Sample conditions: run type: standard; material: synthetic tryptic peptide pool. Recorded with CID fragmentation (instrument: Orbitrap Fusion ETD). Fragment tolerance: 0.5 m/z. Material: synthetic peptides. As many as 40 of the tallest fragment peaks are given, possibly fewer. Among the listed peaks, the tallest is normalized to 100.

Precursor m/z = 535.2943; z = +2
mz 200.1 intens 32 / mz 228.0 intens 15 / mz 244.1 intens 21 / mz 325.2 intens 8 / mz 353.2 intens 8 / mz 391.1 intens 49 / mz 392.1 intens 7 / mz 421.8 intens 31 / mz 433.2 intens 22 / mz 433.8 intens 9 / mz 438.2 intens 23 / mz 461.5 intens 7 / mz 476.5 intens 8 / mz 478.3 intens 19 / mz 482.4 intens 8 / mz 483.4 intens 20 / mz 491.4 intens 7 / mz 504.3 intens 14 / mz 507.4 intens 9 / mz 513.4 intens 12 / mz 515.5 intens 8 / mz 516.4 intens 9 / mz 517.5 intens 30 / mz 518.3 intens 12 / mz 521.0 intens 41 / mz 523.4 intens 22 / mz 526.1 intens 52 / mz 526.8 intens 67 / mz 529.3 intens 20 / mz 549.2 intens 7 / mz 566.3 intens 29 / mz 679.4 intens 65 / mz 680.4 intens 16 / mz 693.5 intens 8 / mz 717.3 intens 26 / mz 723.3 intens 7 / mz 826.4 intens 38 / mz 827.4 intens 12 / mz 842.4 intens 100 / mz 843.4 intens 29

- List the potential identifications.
  NLYLQGHPK, probability 0.99

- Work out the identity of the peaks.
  {"a2": 200.1, "b2": 228.0, "y2": 244.1, "b3": 391.1, "b3+i": 392.1, "y7^2": 421.8, "y4": 438.2, "y8^2": 478.3, "b4": 504.3, "prec-H2O^2": 526.1, "y5-NH3": 549.2, "y5": 566.3, "y6": 679.4, "y6+i": 680.4, "b7": 826.4, "b7+i": 827.4, "y7": 842.4, "y7+i": 843.4}

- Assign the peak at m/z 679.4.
  At m/z 679.4: y6, corresponding to the last 6 residues (LQGHPK), charge 1+.

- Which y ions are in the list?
  y2, y4, y5, y6, y7 and y8.

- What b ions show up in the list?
  b2, b3, b4 and b7.